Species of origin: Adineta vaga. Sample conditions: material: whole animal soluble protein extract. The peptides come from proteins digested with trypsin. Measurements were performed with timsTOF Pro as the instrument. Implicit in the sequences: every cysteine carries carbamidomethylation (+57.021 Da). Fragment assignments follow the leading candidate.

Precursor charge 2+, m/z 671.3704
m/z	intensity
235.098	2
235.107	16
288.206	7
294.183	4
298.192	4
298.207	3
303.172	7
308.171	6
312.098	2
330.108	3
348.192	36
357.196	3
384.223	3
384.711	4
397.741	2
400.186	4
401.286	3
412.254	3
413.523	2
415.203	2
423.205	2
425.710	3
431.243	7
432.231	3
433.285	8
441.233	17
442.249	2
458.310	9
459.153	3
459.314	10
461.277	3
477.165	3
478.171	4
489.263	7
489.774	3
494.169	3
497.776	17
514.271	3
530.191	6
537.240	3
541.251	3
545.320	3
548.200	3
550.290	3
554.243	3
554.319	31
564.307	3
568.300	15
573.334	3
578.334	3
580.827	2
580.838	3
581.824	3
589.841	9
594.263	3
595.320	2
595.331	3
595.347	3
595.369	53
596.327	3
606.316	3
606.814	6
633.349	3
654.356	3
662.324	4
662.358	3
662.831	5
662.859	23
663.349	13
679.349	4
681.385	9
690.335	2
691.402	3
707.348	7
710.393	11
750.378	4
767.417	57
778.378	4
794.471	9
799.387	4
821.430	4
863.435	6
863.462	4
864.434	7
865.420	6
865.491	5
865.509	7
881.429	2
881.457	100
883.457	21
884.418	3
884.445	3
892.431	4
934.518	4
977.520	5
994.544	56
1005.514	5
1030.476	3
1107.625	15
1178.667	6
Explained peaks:
y2	288.206
y3	401.286
y4	458.310
y5	595.369
y6	710.393
y7	767.417
y8	881.457
y8++	441.233
y9	994.544
y9++	497.776
y10	1107.625
y10++	554.319
y11	1178.667
y11++	589.841
b2	235.107
b3	348.192
b4	461.277
b8	884.418
y5-NH3	578.334
y8-NH3	864.434
y8-H2O++	432.231
y9-NH3	977.520
y9-NH3++	489.263
y11-H2O++	580.827
parent-H2O++	662.358
parent-NH3++	662.859
int. HGI	308.171
int. INGD	400.186
int. ALIN	412.254
Leading candidate: YALINGDHGIIR - very high
Mods: none
Formula: C60H96N18O17
Error: +4.6 ppm
Matched intensity: 62%
Bonds covered: 10 of 11